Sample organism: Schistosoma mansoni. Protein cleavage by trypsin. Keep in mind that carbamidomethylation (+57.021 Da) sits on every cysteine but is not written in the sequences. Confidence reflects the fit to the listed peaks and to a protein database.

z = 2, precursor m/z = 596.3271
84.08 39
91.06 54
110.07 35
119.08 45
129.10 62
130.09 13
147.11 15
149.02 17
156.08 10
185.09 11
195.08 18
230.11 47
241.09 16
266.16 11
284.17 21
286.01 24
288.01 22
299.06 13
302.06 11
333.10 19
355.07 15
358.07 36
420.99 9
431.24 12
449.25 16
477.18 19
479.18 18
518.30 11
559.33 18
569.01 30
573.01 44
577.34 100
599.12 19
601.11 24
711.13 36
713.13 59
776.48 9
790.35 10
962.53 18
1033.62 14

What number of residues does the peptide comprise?
Peptide length = 11 residues.

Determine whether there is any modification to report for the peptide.
No modification to report.

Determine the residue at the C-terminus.
Lysine, symbol K.

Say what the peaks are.
147.11 y1 +K; 284.17 y2 +H; 577.34 y5 +PPV; 776.48 y7 +AK; 962.53 y9 +AD; 230.11 b2 +TQ; 129.10 y1-H2O; 130.09 y1-NH3; 266.16 y2-H2O; 431.24 int PPVH; 84.08 imm(K-NH3); 110.07 imm(H)

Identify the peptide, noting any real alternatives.
TQADAKPPVHK (prob. 99%)